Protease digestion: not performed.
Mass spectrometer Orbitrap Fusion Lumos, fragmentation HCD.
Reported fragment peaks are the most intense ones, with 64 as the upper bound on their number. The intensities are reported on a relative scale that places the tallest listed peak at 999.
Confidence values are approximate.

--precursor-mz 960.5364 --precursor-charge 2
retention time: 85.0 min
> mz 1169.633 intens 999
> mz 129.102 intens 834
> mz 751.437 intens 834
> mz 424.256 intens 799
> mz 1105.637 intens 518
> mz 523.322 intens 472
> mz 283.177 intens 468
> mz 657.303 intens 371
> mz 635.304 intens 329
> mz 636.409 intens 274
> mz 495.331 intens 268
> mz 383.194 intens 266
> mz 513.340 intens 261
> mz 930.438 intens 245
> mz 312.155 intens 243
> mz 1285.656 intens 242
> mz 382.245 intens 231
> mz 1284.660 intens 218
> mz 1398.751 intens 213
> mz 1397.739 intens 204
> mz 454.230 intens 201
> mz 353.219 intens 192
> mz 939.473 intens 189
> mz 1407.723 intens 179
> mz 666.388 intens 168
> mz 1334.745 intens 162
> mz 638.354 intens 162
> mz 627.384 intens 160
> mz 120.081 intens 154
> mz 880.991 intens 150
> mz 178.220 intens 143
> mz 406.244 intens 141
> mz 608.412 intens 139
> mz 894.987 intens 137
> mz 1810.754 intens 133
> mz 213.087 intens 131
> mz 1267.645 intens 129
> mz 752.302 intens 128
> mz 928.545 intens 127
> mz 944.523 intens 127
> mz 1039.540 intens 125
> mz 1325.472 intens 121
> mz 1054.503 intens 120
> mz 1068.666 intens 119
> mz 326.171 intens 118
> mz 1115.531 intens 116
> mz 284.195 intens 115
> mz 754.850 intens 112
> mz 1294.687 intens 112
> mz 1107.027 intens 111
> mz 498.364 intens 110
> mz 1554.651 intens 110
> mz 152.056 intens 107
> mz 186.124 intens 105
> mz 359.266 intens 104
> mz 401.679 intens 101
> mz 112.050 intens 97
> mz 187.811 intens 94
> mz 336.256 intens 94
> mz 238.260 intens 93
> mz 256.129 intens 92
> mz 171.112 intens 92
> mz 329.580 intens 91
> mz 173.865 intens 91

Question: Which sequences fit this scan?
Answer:
1) [Gln->pyro-Glu]-QLKAVLDPQGLM[Oxidation]NPGKVL (99%)

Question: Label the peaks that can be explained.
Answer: 359.266 = y3, 513.340 = y5, 627.384 = y6, 944.523 = y9, 1169.633 = y11, 1284.660 = y12, 1397.739 = y13, 353.219 = b3, 424.256 = b4, 523.322 = b5, 636.409 = b6, 751.437 = b7, 1407.723 = b13, 894.987 = b17++, 1105.637 = y11-CH4SO, 1267.645 = y12-NH3, 406.244 = b4-H2O, 495.331 = a5, 608.412 = a6, 283.177 = PGK internal, 284.195 = AVL internal, 326.171 = LDP internal, 382.245 = PGKV internal, 454.230 = LDPQ internal, 657.303 = PQGLM[Oxidation]N internal, 1285.656 = y12 M+1, 1398.751 = y13 M+1